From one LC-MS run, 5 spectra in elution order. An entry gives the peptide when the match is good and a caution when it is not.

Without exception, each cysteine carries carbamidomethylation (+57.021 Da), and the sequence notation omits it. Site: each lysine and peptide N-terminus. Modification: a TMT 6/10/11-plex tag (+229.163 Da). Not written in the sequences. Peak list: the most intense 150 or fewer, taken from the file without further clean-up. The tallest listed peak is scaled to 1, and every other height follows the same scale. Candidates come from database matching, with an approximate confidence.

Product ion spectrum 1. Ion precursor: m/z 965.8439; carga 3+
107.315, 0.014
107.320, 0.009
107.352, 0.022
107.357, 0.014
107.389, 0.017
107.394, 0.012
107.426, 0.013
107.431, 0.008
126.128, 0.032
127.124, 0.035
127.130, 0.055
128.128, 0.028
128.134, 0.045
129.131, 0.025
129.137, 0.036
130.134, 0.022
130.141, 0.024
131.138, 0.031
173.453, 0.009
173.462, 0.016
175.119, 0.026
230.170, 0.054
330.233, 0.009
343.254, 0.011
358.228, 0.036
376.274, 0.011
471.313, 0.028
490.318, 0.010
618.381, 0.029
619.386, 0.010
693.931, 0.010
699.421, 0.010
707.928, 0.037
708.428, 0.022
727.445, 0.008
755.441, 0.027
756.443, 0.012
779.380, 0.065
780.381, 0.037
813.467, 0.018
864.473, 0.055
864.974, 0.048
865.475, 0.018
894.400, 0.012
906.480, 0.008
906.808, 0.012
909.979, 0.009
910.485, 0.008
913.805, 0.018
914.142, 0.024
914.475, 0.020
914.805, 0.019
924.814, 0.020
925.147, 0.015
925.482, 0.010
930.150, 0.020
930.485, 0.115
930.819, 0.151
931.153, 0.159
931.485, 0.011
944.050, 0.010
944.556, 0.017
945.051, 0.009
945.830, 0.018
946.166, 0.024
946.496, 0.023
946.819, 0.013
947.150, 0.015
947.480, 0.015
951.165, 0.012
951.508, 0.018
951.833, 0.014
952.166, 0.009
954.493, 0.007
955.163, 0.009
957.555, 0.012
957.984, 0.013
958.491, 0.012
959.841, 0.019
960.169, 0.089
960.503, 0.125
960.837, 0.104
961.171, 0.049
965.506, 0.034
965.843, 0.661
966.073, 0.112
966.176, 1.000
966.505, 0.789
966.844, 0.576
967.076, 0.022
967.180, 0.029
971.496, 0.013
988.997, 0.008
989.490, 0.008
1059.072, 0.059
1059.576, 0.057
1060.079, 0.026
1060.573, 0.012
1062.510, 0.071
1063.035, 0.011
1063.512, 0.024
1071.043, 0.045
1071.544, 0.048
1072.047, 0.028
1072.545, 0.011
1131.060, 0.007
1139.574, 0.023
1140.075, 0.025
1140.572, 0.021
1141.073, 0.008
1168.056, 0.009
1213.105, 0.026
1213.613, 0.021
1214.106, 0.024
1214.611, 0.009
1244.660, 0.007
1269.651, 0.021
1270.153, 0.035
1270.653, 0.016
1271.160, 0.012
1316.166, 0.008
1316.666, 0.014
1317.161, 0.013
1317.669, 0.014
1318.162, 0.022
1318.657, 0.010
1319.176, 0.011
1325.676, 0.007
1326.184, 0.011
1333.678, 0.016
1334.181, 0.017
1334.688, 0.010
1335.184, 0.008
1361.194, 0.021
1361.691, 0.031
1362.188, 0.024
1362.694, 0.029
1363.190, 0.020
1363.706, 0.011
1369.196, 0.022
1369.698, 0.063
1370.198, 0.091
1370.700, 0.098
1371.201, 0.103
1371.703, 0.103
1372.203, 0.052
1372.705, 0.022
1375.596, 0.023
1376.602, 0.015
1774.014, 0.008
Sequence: QLFHPEQLITGKEDAANNYAR with a sodium ion in place of a proton (+21.982 Da) (unlocalised) (tentative, 40%)
Observed mass: 2894.510 Da
Peak labels:
126.128: reporter
127.124: reporter
127.130: reporter
128.128: reporter
128.134: reporter
129.131: reporter
129.137: reporter
130.134: reporter
130.141: reporter
131.138: reporter
175.119: y1
230.170: tag ion
330.233: a1
358.228: b1
471.313: b2
618.381: b3
619.386: b3 iso1
727.445: a4
755.441: b4
756.443: b4 iso1
779.380: y7
780.381: y7 iso1
894.400: y8
959.841: precursor-H2O^3
960.169: precursor-NH3^3
960.503: precursor-NH3^3 iso1
960.837: precursor-NH3^3 iso2
961.171: precursor-NH3^3 iso3
965.843: precursor^3
966.176: precursor^3 iso1
966.505: precursor^3 iso2
966.844: precursor^3 iso3
1059.072: b14^2
1059.576: b14^2 iso1
1060.079: b14^2 iso2
1060.573: b14^2 iso3
1071.043: y17^2
1071.544: y17^2 iso1
1072.047: y17^2 iso2
1072.545: y17^2 iso3
1131.060: y18-NH3^2
1139.574: y18^2
1140.075: y18^2 iso1
1140.572: y18^2 iso2
1141.073: y18^2 iso3
1213.105: y19^2
1213.613: y19^2 iso1
1214.106: y19^2 iso2
1214.611: y19^2 iso3
1244.660: b8
1269.651: y20^2
1270.153: y20^2 iso1
1270.653: y20^2 iso2
1271.160: y20^2 iso3
1361.194: b20^2
1361.691: b20^2 iso1
1362.188: b20^2 iso2
1362.694: b20^2 iso3

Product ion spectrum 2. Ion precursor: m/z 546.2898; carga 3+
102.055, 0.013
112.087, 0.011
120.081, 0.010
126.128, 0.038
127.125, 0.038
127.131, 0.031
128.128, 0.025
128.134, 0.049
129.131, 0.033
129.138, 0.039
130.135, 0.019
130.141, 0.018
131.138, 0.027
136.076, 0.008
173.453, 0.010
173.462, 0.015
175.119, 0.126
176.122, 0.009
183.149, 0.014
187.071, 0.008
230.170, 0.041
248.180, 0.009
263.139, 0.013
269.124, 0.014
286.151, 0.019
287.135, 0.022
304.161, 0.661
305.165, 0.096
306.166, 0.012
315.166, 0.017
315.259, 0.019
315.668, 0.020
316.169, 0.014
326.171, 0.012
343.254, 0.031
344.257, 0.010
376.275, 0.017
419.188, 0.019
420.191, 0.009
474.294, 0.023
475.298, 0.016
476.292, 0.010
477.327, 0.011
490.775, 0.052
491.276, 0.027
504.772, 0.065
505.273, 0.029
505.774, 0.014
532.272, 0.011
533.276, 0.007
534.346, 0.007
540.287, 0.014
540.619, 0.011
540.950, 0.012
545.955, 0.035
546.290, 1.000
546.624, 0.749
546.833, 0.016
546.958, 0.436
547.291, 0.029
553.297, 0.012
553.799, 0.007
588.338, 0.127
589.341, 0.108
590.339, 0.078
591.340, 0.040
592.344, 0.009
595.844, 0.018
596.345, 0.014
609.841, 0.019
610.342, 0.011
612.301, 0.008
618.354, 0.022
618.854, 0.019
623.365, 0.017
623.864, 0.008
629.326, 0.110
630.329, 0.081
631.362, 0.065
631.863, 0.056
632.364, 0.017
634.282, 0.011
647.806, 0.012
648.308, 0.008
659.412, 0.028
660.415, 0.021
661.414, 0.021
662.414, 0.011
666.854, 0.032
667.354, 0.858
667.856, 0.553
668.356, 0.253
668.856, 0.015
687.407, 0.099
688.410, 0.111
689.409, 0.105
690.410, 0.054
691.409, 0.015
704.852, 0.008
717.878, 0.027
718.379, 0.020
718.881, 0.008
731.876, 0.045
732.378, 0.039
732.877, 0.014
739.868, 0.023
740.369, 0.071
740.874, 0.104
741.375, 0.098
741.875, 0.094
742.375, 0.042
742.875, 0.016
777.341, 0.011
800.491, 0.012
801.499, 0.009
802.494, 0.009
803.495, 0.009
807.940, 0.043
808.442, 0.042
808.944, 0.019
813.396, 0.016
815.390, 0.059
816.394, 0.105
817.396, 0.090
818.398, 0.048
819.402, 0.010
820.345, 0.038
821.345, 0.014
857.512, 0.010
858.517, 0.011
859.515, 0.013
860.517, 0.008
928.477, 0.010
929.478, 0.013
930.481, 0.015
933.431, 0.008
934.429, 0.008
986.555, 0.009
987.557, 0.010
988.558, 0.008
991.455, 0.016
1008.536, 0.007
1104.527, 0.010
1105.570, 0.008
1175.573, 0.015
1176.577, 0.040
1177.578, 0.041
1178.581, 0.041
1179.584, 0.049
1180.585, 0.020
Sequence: IMNVIGEPIDER plus a sodium ion in place of a proton (+21.982 Da), site not determined (fairly confident, 90%)
Species: Homo sapiens; Observed mass: 1635.848 Da
Peak labels:
102.055: immonium E
112.087: immonium R-NH3
126.128: reporter
127.125: reporter
127.131: reporter
128.128: reporter
128.134: reporter
129.131: reporter
129.138: reporter
130.135: reporter
130.141: reporter
131.138: reporter
175.119: y1
176.122: y1 iso1
230.170: tag ion
286.151: y2-H2O
287.135: y2-NH3
304.161: y2
305.165: y2 iso1
306.166: y2 iso2
315.166: y5^2
315.259: a1
326.171: int. PID
343.254: b1
344.257: b1 iso1
419.188: y3
420.191: y3 iso1
474.294: b2
532.272: y4
533.276: y4 iso1
540.287: precursor-H2O^3
540.619: precursor-H2O^3 iso1
540.950: precursor-H2O^3 iso2
546.290: precursor^3
546.624: precursor^3 iso1
546.958: precursor^3 iso2
547.291: precursor^3 iso3
588.338: b3
612.301: y5-NH3
629.326: y5
630.329: y5 iso1
647.806: y11^2
648.308: y11^2 iso1
659.412: a4
660.415: a4 iso1
687.407: b4
800.491: b5
801.499: b5 iso1
820.345: y7-NH3
821.345: y7-NH3 iso1
857.512: b6
858.517: b6 iso1
933.431: y8-NH3
934.429: y8-NH3 iso1
1008.536: b7

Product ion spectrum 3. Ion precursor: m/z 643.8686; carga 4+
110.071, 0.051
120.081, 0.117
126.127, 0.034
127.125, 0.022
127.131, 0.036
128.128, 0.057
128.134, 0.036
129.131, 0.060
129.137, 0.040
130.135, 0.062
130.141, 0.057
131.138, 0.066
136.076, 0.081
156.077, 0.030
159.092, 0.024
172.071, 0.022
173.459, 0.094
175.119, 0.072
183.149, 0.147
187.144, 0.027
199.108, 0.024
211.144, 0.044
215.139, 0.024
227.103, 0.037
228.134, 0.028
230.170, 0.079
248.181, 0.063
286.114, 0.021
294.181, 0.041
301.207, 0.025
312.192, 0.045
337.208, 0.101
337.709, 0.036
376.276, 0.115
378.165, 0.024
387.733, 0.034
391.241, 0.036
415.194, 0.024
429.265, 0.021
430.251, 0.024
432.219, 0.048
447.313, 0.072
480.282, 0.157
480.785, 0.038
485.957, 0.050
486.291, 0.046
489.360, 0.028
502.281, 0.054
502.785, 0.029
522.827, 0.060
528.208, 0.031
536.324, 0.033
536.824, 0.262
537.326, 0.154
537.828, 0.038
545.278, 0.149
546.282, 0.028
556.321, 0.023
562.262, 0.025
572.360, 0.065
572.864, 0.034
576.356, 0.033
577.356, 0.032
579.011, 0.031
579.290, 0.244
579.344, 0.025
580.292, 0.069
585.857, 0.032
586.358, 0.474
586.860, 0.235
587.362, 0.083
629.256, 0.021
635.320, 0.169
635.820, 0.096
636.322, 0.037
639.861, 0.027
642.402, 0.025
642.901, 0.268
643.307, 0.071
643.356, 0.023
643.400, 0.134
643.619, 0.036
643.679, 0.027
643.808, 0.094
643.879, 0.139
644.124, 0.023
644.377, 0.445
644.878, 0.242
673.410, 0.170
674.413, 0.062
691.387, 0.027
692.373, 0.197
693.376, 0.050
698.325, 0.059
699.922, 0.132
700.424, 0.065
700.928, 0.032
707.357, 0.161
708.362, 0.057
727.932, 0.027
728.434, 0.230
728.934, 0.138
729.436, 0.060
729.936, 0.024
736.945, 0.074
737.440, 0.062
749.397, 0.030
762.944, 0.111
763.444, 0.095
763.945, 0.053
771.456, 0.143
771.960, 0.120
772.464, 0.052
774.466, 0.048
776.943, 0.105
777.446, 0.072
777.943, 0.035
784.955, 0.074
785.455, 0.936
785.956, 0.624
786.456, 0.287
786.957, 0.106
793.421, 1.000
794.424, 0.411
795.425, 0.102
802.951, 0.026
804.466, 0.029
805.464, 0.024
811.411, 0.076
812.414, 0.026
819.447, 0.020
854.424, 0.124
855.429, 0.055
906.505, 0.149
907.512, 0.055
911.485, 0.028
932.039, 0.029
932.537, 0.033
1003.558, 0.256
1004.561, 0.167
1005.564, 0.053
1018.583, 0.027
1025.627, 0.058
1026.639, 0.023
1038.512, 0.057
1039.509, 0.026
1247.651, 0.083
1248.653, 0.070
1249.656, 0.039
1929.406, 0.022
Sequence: AEN[Deamidated]GKLVINGNPITIFQER (confident, 99%)
Explained intensity: 62%; Species: Homo sapiens; Observed mass: 2571.445 Da
Peak labels:
120.081: immonium F
126.127: reporter
127.125: reporter
127.131: reporter
128.128: reporter
128.134: reporter
129.131: reporter
129.137: reporter
130.135: reporter
130.141: reporter
131.138: reporter
172.071: int. NG
175.119: y1
183.149: int. PI-CO
187.144: int. IT-CO
211.144: int. PI
215.139: int. IT
228.134: int. IN
230.170: tag ion
286.114: int. NGN
294.181: int. PIT-H2O
301.207: b1
312.192: int. PIT
415.194: y3-NH3
430.251: b2
432.219: y3
480.282: b5^2
480.785: b5^2 iso1
502.281: y8^2
502.785: y8^2 iso1
536.824: b6^2
537.326: b6^2 iso1
537.828: b6^2 iso2
545.278: b3
546.282: b3 iso1
562.262: y4-NH3
579.290: y4
580.292: y4 iso1
586.358: b7^2
586.860: b7^2 iso1
587.362: b7^2 iso2
643.400: int. N[Deamidated]GKL
692.373: y5
693.376: y5 iso1
699.922: b9^2
700.424: b9^2 iso1
700.928: b9^2 iso2
728.434: b10^2
728.934: b10^2 iso1
729.436: b10^2 iso2
729.936: b10^2 iso3
776.943: b11-NH3^2
777.446: b11-NH3^2 iso1
777.943: b11-NH3^2 iso2
785.455: b11^2
785.956: b11^2 iso1
786.456: b11^2 iso2
786.957: b11^2 iso3
793.421: y6
794.424: y6 iso1
795.425: y6 iso2
906.505: y7
907.512: y7 iso1
932.039: b14-H2O^2
932.537: b14-H2O^2 iso1
1003.558: y8
1004.561: y8 iso1
1005.564: y8 iso2

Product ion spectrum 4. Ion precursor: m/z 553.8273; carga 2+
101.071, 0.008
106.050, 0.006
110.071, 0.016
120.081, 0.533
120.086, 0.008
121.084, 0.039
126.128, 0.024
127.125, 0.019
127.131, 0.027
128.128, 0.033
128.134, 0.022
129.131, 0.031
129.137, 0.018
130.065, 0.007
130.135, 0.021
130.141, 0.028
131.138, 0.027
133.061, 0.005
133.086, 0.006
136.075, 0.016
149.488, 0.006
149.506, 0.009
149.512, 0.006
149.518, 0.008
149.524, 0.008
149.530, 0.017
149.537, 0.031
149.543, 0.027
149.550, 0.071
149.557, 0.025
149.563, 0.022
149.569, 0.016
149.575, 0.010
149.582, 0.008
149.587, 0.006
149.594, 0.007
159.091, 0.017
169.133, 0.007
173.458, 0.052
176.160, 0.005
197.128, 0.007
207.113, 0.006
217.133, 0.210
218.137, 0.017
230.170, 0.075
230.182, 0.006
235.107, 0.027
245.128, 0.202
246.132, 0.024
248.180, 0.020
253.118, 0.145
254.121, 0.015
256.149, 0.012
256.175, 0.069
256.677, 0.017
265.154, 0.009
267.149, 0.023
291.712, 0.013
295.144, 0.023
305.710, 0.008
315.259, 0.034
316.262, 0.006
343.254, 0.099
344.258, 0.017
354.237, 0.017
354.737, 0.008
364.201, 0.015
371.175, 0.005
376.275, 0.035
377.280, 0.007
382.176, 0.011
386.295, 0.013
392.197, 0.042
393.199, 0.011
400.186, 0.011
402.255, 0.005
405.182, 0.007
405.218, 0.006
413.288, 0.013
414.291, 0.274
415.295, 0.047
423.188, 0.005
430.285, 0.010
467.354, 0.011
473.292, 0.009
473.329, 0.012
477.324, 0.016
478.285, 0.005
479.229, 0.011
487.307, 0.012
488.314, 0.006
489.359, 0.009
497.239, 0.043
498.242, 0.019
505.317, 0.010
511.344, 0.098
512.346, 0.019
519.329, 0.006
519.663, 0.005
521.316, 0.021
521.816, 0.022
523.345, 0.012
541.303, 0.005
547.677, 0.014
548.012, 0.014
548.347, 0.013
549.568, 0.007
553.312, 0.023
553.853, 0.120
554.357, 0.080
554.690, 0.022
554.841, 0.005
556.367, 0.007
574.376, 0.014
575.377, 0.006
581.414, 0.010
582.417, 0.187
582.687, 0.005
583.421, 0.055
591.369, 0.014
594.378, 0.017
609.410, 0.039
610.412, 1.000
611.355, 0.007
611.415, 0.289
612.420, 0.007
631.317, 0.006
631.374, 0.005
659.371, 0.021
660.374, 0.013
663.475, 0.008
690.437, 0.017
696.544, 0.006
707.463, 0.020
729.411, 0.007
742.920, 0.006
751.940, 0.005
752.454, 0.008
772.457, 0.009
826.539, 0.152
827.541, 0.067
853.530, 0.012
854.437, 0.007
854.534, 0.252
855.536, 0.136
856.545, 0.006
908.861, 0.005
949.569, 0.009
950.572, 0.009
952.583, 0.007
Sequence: LAPVPFFS (confident, 99%)
Explained intensity: 76%; Species: Homo sapiens; Observed mass: 1105.640 Da; Termini: one end was not made by the enzyme
Peak labels:
106.050: y1
120.081: immonium F
121.084: immonium F iso1
126.128: reporter
127.125: reporter
127.131: reporter
128.128: reporter
128.134: reporter
129.131: reporter
129.137: reporter
130.135: reporter
130.141: reporter
131.138: reporter
169.133: int. PV-CO
197.128: int. PV
217.133: int. PF-CO
218.137: int. PF-CO iso1
230.170: tag ion
235.107: y2-H2O
245.128: int. PF
246.132: int. PF iso1
253.118: y2
254.121: y2 iso1
267.149: int. FF-CO
295.144: int. FF
315.259: a1
316.262: a1 iso1
343.254: b1
344.258: b1 iso1
382.176: y3-H2O
386.295: a2
392.197: int. PFF
393.199: int. PFF iso1
400.186: y3
414.291: b2
415.295: b2 iso1
479.229: y4-H2O
497.239: y4
498.242: y4 iso1
511.344: b3
512.346: b3 iso1
582.417: a4
583.421: a4 iso1
610.412: b4
611.415: b4 iso1
612.420: b4 iso2
707.463: b5
826.539: a6
827.541: a6 iso1
854.534: b6
855.536: b6 iso1
856.545: b6 iso2

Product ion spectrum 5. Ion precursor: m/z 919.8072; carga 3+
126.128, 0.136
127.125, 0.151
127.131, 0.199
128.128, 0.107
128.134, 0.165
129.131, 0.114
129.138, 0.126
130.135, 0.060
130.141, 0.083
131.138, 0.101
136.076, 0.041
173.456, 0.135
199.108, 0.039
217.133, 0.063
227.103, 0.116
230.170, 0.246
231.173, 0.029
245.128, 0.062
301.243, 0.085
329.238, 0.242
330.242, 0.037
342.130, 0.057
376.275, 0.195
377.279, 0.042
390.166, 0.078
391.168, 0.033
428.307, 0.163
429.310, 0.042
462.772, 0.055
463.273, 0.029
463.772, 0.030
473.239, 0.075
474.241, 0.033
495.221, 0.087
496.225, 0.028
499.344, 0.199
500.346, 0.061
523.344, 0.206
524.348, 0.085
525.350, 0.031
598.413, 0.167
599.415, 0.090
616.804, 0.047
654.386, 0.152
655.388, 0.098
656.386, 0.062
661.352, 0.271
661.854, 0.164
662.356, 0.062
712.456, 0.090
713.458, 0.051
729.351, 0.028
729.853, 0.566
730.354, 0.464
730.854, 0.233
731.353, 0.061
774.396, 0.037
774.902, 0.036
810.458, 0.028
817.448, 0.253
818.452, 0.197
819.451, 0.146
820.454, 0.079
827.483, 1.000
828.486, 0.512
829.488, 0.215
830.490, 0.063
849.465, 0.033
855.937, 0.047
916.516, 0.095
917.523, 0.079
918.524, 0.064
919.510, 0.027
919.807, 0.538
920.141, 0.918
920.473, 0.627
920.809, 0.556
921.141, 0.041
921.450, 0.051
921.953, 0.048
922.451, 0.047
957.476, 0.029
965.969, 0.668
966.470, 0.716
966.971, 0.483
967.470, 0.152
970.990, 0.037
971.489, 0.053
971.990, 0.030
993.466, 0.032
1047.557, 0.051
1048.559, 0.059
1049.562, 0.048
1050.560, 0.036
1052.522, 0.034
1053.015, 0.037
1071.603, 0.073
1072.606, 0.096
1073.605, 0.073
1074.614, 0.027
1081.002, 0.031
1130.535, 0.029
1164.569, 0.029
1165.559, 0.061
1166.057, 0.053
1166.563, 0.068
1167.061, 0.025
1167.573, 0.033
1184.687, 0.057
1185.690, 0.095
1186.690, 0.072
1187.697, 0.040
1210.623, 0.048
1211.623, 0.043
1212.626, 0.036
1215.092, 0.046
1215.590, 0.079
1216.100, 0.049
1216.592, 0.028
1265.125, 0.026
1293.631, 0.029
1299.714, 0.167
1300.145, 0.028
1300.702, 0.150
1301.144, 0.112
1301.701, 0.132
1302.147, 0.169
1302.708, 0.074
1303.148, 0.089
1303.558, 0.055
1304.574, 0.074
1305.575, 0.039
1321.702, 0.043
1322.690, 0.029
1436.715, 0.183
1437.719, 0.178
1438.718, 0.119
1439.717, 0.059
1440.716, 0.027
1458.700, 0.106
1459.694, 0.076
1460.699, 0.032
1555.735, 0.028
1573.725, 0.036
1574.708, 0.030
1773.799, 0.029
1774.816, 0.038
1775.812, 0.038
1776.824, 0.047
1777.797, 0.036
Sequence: VVAVNDPFIDPEYMVYMFK plus a sodium ion in place of a proton (+21.982 Da), site not determined (fairly confident, 90%)
Species: Homo sapiens; Observed mass: 2756.400 Da
Peak labels:
126.128: reporter
127.125: reporter
127.131: reporter
128.128: reporter
128.134: reporter
129.131: reporter
129.138: reporter
130.135: reporter
130.141: reporter
131.138: reporter
136.076: immonium Y
217.133: int. PF-CO
230.170: tag ion
231.173: tag ion iso1
245.128: int. PF
301.243: a1
329.238: b1
330.242: b1 iso1
376.275: y1
377.279: y1 iso1
428.307: b2
429.310: b2 iso1
473.239: int. DPFI
474.241: int. DPFI iso1
499.344: b3
500.346: b3 iso1
523.344: y2
524.348: y2 iso1
525.350: y2 iso2
598.413: b4
599.415: b4 iso1
654.386: y3
655.388: y3 iso1
656.386: y3 iso2
712.456: b5
713.458: b5 iso1
729.853: y9^2
730.354: y9^2 iso1
730.854: y9^2 iso2
731.353: y9^2 iso3
810.458: b6-NH3
817.448: y4
818.452: y4 iso1
819.451: y4 iso2
820.454: y4 iso3
827.483: b6
828.486: b6 iso1
829.488: b6 iso2
830.490: b6 iso3
916.516: y5
917.523: y5 iso1
918.524: y5 iso2
919.807: precursor^3
920.141: precursor^3 iso1
920.473: precursor^3 iso2
920.809: precursor^3 iso3
965.969: y13^2
966.470: y13^2 iso1
966.971: y13^2 iso2
967.470: y13^2 iso3
1047.557: y6
1048.559: y6 iso1
1049.562: y6 iso2
1050.560: y6 iso3
1071.603: b8
1072.606: b8 iso1
1073.605: b8 iso2
1074.614: b8 iso3
1165.559: y17^2
1166.057: y17^2 iso1
1166.563: y17^2 iso2
1167.061: y17^2 iso3
1184.687: b9
1210.623: y7
1211.623: y7 iso1
1212.626: y7 iso2
1215.092: y18^2
1215.590: y18^2 iso1
1216.100: y18^2 iso2
1216.592: y18^2 iso3
1299.714: b10
1458.700: y9
1459.694: y9 iso1
1460.699: y9 iso2
1573.725: y10

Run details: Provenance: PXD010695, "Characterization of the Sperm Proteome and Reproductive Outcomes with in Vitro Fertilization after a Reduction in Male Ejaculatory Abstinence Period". The sample was sourced from Homo sapiens. Conditions of this sample: material: sperm from semen; clinical group: normal. Proteins were digested with trypsin. These are HCD spectra acquired on Orbitrap Fusion.